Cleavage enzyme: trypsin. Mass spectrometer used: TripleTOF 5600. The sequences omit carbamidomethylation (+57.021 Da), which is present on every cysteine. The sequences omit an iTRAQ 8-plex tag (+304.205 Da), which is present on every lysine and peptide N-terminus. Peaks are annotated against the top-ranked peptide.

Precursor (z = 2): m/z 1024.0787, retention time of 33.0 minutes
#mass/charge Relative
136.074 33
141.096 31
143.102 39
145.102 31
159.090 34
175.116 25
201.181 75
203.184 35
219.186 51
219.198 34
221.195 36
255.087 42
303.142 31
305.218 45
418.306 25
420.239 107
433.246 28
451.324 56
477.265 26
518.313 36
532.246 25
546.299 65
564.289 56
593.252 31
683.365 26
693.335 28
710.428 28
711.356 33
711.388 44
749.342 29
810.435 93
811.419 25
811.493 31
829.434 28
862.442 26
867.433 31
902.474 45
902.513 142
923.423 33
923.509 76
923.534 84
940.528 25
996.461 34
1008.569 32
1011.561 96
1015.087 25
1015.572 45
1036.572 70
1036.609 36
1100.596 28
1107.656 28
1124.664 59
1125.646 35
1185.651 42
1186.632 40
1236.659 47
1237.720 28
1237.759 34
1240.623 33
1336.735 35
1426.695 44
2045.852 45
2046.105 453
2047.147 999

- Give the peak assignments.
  {"y1": 451.32, "y4": 710.43, "y5": 811.49, "y6": 940.53, "y7": 1011.56, "y8": 1124.66, "y9": 1237.72, "b1": 420.24, "b2": 477.27, "b3": 564.29, "b4": 711.36, "b5": 810.44, "b6": 923.51, "b7": 1036.61, "b8": 1107.66, "b9": 1236.66, "a4": 683.37, "prec-H2O++": 1015.09, "prec-NH3++": 1015.57, "prec": 2047.15}

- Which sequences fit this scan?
  DGSFVLIAETTTGK [99%]